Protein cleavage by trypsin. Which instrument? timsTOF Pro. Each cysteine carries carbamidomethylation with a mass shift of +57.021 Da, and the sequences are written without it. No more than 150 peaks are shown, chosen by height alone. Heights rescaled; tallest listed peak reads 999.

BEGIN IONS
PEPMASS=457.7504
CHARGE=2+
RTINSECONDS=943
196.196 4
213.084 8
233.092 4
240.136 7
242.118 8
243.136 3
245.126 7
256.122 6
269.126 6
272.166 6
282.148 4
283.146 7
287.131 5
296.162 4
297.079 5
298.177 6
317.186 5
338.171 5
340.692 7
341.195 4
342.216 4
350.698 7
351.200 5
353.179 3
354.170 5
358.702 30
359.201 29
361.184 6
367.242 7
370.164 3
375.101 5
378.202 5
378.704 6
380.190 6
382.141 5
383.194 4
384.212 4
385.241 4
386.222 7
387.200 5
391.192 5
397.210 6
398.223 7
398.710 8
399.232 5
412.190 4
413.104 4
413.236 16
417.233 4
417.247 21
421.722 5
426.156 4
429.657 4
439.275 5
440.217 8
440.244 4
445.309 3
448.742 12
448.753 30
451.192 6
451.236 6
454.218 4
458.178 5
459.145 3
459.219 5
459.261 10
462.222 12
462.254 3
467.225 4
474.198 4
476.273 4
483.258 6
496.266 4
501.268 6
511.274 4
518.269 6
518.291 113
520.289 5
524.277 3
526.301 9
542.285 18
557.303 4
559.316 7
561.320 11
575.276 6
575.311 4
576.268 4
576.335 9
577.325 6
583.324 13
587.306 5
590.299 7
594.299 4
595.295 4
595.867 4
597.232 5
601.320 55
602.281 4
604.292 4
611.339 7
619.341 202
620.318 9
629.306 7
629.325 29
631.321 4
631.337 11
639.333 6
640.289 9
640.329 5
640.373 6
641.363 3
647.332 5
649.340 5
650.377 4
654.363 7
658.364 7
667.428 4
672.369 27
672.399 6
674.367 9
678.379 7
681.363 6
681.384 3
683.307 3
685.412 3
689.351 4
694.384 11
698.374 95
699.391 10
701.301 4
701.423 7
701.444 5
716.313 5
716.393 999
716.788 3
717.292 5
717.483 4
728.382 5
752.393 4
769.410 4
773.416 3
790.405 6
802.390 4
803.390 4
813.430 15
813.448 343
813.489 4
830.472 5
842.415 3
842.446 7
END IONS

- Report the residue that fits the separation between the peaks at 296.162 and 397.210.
  Here the gap is 101.048, a match for threonine (T) with its residue mass of 101.048.

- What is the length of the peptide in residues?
  Number of residues: 8.

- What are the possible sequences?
    TPPTTLER (0.99)

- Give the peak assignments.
  417.247 y(3)
518.291 y(4)
619.341 y(5)
716.393 y(6)
358.702 y(6)++
813.448 y(7)
296.162 b(3)
397.210 b(4)
611.339 b(6)
287.131 y(2)-NH3
399.232 y(3)-H2O
501.268 y(4)-NH3
398.223 y(7)-H2O++
398.710 y(7)-NH3++
448.742 p-H2O++
243.136 internal LE
542.285 internal PTTLE
639.333 internal PPTTLE
359.201 y(6)++ 13C

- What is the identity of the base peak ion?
  Ion y(6) is the peak at m/z 716.393: the last 6 residues (PTTLER), charge 1+.

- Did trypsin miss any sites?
  Missed cleavages: none.